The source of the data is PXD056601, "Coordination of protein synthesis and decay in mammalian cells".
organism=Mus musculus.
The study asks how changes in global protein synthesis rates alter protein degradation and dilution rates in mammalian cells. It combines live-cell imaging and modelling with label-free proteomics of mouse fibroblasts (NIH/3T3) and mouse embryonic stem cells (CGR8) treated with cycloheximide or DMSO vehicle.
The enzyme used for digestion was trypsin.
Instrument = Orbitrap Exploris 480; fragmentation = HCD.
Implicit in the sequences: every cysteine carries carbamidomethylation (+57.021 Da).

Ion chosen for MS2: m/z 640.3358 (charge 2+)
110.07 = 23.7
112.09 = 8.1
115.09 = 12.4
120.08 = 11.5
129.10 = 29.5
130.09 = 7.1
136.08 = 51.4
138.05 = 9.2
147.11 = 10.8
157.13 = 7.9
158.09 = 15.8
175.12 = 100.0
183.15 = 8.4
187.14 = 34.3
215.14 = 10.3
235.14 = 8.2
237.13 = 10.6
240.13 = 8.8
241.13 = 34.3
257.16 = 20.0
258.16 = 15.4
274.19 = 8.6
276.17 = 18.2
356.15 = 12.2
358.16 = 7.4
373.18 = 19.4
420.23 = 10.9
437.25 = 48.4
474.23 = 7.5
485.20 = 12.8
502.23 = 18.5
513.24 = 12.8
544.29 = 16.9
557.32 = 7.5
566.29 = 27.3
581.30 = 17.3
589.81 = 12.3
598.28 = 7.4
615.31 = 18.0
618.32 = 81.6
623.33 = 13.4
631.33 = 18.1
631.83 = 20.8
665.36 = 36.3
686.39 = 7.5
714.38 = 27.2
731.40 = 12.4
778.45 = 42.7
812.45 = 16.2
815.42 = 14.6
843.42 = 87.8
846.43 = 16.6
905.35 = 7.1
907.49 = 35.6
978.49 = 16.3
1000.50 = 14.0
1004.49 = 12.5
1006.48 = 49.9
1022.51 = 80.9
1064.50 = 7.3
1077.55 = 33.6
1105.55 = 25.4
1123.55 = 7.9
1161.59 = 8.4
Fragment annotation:
175.12,y1
843.42,b7
1022.51,y8
136.08,Imm-Y
1006.48,b8
437.25,y3
778.45,y6
665.36,y5
907.49,y7
241.13,b2-NH3
1077.55,a9
566.29,y4
714.38,b6
1105.55,b9
631.83,prec-NH3++
257.16,y2-NH3
373.18,b3
502.23,b4
631.33,prec-H2O++
615.31,b5
581.30,y9-NH3++
978.49,a8
158.09,y1-NH3
258.16,b2
815.42,a7
485.20,b4-NH3
589.81,y9++
356.15,b3-NH3
420.23,y3-NH3
274.19,y2
1161.59,y9-NH3
112.09,Imm-R-NH3
474.23,a4
358.16,internal DEL
598.28,b5-NH3
Putative IDs: {"TRDELVEYVR": "almost certain, 99%"}
Modifications: none
Elemental formula: C55H90N16O19
Calculated mass: 1278.6568 Da
Bonds covered: 9 of 9
Source protein: Coiled-coil domain-containing protein 91 (Ccdc91, Q9D8L5)
Position in protein: 393-402
Protein's organism: Mus musculus
Measured neutral mass: 1278.657 Da